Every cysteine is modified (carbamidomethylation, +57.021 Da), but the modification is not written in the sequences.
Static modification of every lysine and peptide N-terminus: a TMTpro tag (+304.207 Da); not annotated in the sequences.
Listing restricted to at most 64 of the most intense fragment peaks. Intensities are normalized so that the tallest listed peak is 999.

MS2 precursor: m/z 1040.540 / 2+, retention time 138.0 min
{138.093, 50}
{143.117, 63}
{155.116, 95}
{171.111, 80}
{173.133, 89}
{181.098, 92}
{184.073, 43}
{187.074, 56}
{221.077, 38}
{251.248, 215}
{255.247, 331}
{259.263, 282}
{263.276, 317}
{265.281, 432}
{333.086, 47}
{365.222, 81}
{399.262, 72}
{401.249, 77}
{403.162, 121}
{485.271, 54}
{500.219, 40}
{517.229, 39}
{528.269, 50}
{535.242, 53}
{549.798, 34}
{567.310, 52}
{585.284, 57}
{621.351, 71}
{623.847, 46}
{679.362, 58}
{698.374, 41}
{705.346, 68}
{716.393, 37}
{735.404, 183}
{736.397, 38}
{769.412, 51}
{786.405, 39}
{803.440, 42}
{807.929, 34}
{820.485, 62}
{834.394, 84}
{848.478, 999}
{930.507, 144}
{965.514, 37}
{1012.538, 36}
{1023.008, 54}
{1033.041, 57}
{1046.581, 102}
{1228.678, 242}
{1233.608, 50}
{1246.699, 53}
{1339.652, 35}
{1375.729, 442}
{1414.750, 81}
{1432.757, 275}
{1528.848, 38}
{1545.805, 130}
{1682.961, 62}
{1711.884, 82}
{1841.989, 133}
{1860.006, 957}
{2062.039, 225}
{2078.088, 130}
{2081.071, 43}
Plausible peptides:
1) TQSNLPTSLEGLSNLSD (prob. 0.99)
Modifications: only the fixed ones | Formula: C81[13C]7H147N21[15N]2O34 | Calculated monoisotopic mass: 2079.0656 Da | Intensity explained: 50% | Backbone bonds with an ion: 9 of 16 | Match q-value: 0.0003 | Neutral mass: 2079.065 Da | Termini: one end was not made by the enzyme | Order not fixed by the main ion series: T1-S3, P6-T7, S8-L9, S13-L15, S16-D17
Assignments: [(143.12, "GL-CO internal"), (171.11, "GL internal"), (221.08, "y2+"), (517.23, "y5-H2O+"), (528.27, "PTSLE internal"), (535.24, "y5+"), (621.35, "b3+"), (705.35, "y7+"), (735.40, "b4+"), (820.49, "a5+"), (834.39, "y8+"), (848.48, "b5+"), (1046.58, "b7+"), (1228.68, "b9-H2O+"), (1246.70, "b9+"), (1375.73, "b10+"), (1414.75, "b11-H2O+"), (1432.76, "b11+"), (1528.85, "b12-NH3+"), (1841.99, "b15-H2O+"), (1860.01, "b15+")]

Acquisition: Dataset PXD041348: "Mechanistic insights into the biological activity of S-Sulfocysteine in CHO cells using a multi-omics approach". The origin of the sample is Cricetulus griseus. Sample details: run type: fraction series; strain: CHO-K1 GS; material: cells; extract: tryptic peptides, high pH reversed-phase fraction; fraction: fraction 2. Protein digestion was performed with trypsin. Instrument: timsTOF Pro.